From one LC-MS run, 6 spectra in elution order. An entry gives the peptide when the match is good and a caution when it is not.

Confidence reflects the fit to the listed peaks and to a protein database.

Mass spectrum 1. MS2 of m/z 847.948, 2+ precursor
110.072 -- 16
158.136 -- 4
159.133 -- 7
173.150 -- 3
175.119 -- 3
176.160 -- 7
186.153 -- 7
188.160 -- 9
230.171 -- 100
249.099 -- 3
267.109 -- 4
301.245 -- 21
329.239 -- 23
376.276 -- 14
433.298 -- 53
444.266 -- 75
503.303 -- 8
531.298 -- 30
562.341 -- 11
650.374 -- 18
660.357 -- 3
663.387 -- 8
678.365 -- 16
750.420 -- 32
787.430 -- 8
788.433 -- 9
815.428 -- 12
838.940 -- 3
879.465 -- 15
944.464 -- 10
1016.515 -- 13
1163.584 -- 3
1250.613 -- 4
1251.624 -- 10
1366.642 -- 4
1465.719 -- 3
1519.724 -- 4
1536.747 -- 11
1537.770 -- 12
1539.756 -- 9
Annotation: 110.072 -> immonium H, 230.171 -> whole tag, 249.099 -> int. HE-H2O, 267.109 -> int. HE, 301.245 -> a1, 329.239 -> b1, 376.276 -> y1, 433.298 -> y2, 444.266 -> b2, 503.303 -> a3, 531.298 -> b3, 562.341 -> y3, 650.374 -> a4, 660.357 -> b4-H2O, 663.387 -> y4, 678.365 -> b4, 750.420 -> y5, 787.430 -> a5, 788.433 -> a5 isotope, 815.428 -> b5, 838.940 -> precursor-NH3++, 879.465 -> y6, 944.464 -> b6, 1016.515 -> y7, 1163.584 -> y8, 1250.613 -> y9, 1251.624 -> y9 isotope
Putative IDs:
1. (+229.16)-VDSFHESTEGK(+229.16) picked at isotope +1, probability 0.99
Protein: U4/U6 small nuclear ribonucleoprotein Prp31 (Prpf31, Q8CCF0)
Location: 305-315
Organism: Mus musculus
Measured neutral mass: 1693.881 Da (M+1 peak)
Residues the ladder does not order: none

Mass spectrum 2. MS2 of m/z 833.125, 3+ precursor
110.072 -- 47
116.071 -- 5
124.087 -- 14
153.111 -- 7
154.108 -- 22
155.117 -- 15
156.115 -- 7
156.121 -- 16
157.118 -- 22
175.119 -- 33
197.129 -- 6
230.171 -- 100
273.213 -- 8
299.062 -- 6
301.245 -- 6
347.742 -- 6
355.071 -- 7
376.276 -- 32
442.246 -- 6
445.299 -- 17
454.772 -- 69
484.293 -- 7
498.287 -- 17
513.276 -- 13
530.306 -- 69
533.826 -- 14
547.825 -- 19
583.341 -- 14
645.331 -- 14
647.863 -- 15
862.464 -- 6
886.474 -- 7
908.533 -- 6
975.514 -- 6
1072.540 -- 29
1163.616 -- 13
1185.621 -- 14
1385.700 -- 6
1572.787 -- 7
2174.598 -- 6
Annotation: 110.072 -> immonium H, 175.119 -> y1, 230.171 -> whole tag, 513.276 -> y4-NH3, 530.306 -> y4, 645.331 -> y5, 886.474 -> y7, 1072.540 -> y9, 1185.621 -> y10, 1385.700 -> y12
Putative IDs:
1. (+229.16)-K(+229.16)HADTVAELGEQIDNLQR picked at isotope +2, probability 0.85
Protein: Myosin, heavy polypeptide 13, skeletal muscle (Myh13, B1AR69)
Location: 1199-1216
Organism: Mus musculus
Measured neutral mass: 2496.353 Da (M+2 peak)
Residues the ladder does not order: K1-V6, A7-E8, G10-E11, Q12-I13, N15-Q17

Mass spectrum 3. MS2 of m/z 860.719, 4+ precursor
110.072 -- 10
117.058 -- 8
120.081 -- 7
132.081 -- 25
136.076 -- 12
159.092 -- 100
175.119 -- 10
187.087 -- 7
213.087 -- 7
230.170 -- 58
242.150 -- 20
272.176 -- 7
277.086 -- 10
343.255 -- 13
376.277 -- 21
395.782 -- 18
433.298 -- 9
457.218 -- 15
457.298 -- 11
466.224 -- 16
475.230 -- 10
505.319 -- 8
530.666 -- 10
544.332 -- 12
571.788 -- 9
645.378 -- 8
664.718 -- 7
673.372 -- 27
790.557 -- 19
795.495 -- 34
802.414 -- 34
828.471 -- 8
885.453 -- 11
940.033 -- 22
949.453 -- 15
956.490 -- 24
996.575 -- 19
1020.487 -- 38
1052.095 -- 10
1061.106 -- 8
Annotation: 159.092 -> immonium W, 230.170 -> whole tag, 242.150 -> int. LQ, 277.086 -> int. EM(+15.99), 343.255 -> b1, 376.277 -> y1, 395.782 -> y3++, 433.298 -> y2, 457.298 -> b3, 530.666 -> y8+++, 544.332 -> b4, 645.378 -> a5, 664.718 -> y11+++, 673.372 -> b5, 790.557 -> y3, 795.495 -> y8++, 802.414 -> b6, 885.453 -> b7-CH4SO, 940.033 -> y10++, 949.453 -> b7, 956.490 -> b8-CH4SO, 996.575 -> y11++, 1020.487 -> b8, 1052.095 -> y12-NH3++
Putative IDs:
1. (+229.16)-IGGSEEM(+15.99)AWLQIC(+57.02)EPTEK(+229.16)DK(+229.16)GK(+229.16) picked at isotope +1, probability 0.99
Protein: Myomesin 2 (Myom2, Q14BI5)
Location: 1279-1300
Organism: Mus musculus
Measured neutral mass: 3438.847 Da (M+1 peak)
Residues the ladder does not order: W9-Q11, C13-E14, P15-D19

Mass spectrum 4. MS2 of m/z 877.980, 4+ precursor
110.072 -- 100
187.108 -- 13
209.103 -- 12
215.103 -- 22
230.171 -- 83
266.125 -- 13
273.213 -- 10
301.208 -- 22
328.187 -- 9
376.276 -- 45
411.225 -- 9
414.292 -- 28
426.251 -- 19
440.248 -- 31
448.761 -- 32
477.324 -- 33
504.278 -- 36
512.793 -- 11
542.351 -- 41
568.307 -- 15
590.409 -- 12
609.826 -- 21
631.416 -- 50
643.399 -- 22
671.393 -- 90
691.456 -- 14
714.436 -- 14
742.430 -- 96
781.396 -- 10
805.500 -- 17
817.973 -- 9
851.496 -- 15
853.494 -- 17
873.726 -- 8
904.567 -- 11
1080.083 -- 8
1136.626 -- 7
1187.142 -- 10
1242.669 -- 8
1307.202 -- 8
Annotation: 110.072 -> immonium H, 209.103 -> int. AH, 230.171 -> whole tag, 266.125 -> int. HQ, 273.213 -> a1, 301.208 -> b1, 376.276 -> y1, 414.292 -> b2, 440.248 -> b6++, 477.324 -> y2, 504.278 -> b7++, 542.351 -> b3, 568.307 -> b8++, 590.409 -> y3, 609.826 -> b9-H2O++, 631.416 -> y7++, 643.399 -> a4, 671.393 -> b4, 691.456 -> y4, 714.436 -> a5, 742.430 -> b5, 781.396 -> b12-H2O++, 805.500 -> y5, 817.973 -> y10++, 853.494 -> y11++, 873.726 -> precursor-NH3++++, 904.567 -> y6, 1242.669 -> y18-H2O++
Putative IDs:
1. (+229.16)-ALQEAHQQTLDDLQ(-17.03)AEEDK(+229.16)VNTLTK(+229.16), probability 0.35
Measured neutral mass: 3507.891 Da

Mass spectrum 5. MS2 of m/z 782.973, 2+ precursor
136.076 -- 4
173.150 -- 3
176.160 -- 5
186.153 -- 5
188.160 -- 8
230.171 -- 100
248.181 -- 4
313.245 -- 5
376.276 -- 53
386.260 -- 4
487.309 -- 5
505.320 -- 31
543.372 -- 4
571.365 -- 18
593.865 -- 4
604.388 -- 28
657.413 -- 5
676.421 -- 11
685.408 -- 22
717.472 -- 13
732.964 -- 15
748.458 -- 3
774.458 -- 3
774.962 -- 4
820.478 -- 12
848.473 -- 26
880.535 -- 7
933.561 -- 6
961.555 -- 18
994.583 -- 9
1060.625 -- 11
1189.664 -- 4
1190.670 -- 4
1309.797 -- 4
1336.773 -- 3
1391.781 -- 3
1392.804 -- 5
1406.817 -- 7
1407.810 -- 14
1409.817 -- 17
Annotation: 136.076 -> immonium Y, 230.171 -> whole tag, 376.276 -> y1, 487.309 -> y2-H2O, 505.320 -> y2, 543.372 -> a2, 571.365 -> b2, 604.388 -> y3, 657.413 -> a3, 685.408 -> b3, 717.472 -> y4, 774.458 -> precursor-NH3++, 774.962 -> precursor-NH3++ isotope, 820.478 -> a4, 848.473 -> b4, 880.535 -> y5, 933.561 -> a5, 961.555 -> b5, 994.583 -> y6, 1060.625 -> b6, 1189.664 -> b7, 1190.670 -> b7 isotope
Putative IDs:
1. (+229.16)-IK(+100.02)NYIVEK(+229.16), probability 0.90
Measured neutral mass: 1563.931 Da
Residues the ladder does not order: I1-K2

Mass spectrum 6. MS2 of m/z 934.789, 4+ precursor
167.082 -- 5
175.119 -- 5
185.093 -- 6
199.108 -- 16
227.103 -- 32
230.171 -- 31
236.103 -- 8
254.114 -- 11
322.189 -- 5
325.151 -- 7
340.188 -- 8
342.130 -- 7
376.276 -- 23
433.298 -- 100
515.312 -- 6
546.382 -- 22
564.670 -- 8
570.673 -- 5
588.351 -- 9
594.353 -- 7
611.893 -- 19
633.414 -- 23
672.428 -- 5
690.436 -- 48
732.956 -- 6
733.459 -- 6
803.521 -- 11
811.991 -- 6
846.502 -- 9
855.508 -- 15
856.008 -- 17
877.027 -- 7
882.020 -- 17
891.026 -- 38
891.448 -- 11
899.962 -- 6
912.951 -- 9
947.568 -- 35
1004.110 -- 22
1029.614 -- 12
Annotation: 167.082 -> int. PS-H2O, 185.093 -> int. PS, 199.108 -> int. PE-CO, 227.103 -> int. PE, 230.171 -> whole tag, 340.188 -> int. PEL, 342.130 -> int. EDP, 376.276 -> y1, 433.298 -> y2, 515.312 -> y8++, 546.382 -> y3, 570.673 -> b9+++, 594.353 -> b10+++, 611.893 -> b4++, 633.414 -> y4, 672.428 -> y5-H2O, 690.436 -> y5, 732.956 -> b6++, 733.459 -> b6++ isotope, 803.521 -> y6, 811.991 -> b8++, 846.502 -> b9-H2O++, 855.508 -> b9++, 856.008 -> b9++ isotope, 882.020 -> b10-H2O++, 891.026 -> b10++, 947.568 -> b11++, 1004.110 -> b12++, 1029.614 -> y8
Putative IDs:
1. (+229.16)-K(+229.16)K(+229.16)YDLESASAILPSSALEDPELGSLGK(+229.16) picked at isotope +1, probability 0.99
Protein: Rab11 family-interacting protein 5 (Rab11fip5, Q8R361)
Location: 201-227
Organism: Mus musculus
Measured neutral mass: 3735.127 Da (M+1 peak)
Residues the ladder does not order: K1-D4, L5-E6, S7-A8, P13-D19, P20-E21

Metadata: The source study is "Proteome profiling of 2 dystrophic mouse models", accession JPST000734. The sample comes from Mus musculus. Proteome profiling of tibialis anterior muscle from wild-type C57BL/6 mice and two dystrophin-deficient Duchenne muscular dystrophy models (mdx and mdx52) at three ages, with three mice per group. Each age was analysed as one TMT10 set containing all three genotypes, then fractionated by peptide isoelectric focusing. Conditions of this sample: strain: C57BL/6 background; material: tibialis anterior muscle; health: mixed: healthy and Duchenne muscular dystrophy models; time: 80 weeks of age; multiplexed genotypes: wild type, mdx, mdx52 (3 mice each); fraction: IEF fraction 56. Digestion: trypsin. Measured on Q Exactive (HCD).